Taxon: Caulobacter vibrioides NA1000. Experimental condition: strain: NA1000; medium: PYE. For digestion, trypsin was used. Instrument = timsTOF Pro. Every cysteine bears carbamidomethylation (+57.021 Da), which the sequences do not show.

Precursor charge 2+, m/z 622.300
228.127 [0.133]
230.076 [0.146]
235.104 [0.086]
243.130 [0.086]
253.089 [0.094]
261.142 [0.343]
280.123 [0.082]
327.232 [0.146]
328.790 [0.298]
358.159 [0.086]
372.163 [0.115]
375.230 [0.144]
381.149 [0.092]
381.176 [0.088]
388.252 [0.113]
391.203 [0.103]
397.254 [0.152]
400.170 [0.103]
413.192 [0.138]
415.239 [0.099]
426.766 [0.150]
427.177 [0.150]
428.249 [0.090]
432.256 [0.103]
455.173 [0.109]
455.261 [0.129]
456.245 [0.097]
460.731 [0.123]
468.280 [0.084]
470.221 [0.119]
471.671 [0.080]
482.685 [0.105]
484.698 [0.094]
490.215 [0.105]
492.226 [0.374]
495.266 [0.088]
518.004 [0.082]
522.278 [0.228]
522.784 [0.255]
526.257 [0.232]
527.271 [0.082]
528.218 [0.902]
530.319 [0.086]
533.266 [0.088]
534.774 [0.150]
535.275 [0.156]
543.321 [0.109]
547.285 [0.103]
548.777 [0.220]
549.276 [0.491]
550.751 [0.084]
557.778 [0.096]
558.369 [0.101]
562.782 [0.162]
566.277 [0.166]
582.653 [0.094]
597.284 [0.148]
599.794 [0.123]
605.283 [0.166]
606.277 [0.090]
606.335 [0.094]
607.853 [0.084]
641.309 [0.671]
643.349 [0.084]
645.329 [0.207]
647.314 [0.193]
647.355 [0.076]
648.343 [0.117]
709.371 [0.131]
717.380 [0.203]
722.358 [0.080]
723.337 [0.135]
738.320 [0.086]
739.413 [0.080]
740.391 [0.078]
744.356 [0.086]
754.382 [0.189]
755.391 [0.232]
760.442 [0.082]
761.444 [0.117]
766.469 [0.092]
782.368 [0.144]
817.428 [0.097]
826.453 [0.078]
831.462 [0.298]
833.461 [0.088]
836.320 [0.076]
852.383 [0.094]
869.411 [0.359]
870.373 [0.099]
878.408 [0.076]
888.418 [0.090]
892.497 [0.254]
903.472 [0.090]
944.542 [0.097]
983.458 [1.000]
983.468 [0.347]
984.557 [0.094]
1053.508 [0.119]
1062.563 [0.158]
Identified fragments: y2 = 261.142; y4 = 490.215; b4 = 528.218; b5 = 641.309; b6 = 754.382; b7 = 869.411; b8 = 983.458; b8^2+ = 492.226; b9^2+ = 548.777; y2-18 = 243.130; y3-17 = 358.159; b7-17 = 852.383; a2 = 235.104; a3 = 372.163; internal DHQ = 381.149; internal LLDN = 456.245
Hits: {"FDHQLLDNLE": "98%"}
Modified residues: none
Formula: C55H82N14O19
Calculated mass: 1242.5881 Da
Explained intensity: 30%
Bond coverage: 6 of 9
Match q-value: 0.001
Protein match: SAM-dependent methyltransferase (CCNA_02530, A0A0H3CA07)
Precursor neutral mass: 1242.585 Da
Termini: one end was not made by the enzyme